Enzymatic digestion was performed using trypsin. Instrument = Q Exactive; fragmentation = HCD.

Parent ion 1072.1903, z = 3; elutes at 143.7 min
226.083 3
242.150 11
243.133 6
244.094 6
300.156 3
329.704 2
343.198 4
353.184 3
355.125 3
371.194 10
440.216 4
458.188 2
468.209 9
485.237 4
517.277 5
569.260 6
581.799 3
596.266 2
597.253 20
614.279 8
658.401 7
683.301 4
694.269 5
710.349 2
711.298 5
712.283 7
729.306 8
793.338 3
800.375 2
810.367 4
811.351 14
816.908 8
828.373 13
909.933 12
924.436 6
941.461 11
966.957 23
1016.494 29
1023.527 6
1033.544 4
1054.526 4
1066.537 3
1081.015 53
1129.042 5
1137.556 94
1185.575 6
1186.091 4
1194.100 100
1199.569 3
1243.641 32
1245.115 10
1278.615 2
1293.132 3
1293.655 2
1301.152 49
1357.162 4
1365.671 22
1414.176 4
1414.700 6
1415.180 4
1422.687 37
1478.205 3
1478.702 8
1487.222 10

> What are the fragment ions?
658.401 is y5, 329.704 is y5^2, 1033.544 is y8 +PYD, 517.277 is y8^2, 581.799 is y9^2 +E, 710.349 is y11^2 +QE, 816.908 is y13^2 +NV, 909.933 is y15^2 +GE, 966.957 is y16^2 +N, 1016.494 is y17^2 +V, 1081.015 is y18^2 +E, 1137.556 is y19^2 +I, 1194.100 is y20^2 +I, 1243.641 is y21^2 +V, 1301.152 is y22^2 +D, 1365.671 is y23^2 +E, 1422.687 is y24^2 +N, 1487.222 is y25^2 +E, 242.150 is b3 +AGL, 371.194 is b4 +E, 485.237 is b5 +N, 614.279 is b6 +E, 729.306 is b7 +D, 828.373 is b8 +V, 941.461 is b9 +I, 1129.042 is y19-NH3^2, 1185.575 is y20-NH3^2, 1357.162 is y23-NH3^2, 1414.176 is y24-NH3^2, 1478.205 is y25-H2O^2, 1478.702 is y25-NH3^2, 353.184 is b4-H2O, 468.209 is b5-NH3, 596.266 is b6-H2O, 597.253 is b6-NH3, 711.298 is b7-H2O, 712.283 is b7-NH3, 810.367 is b8-H2O, 811.351 is b8-NH3, 924.436 is b9-NH3, 343.198 is a4, 800.375 is a8, 226.083 is internal EN-H2O, 243.133 is internal LE, 244.094 is internal EN, 300.156 is internal GLE, 458.188 is internal NEDV

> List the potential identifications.
AGLENEDVIIEVNGENVQEEPYDRVVER
How sure: 99%

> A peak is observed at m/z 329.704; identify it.
The peak at m/z 329.704 is the ion y5^2, which here means the last 5 residues (RVVER), charge 2+.

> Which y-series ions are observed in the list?
y5, y8, y9, y11, y13, y15, y16, y17, y18, y19, y20, y21, y22, y23, y24 and y25.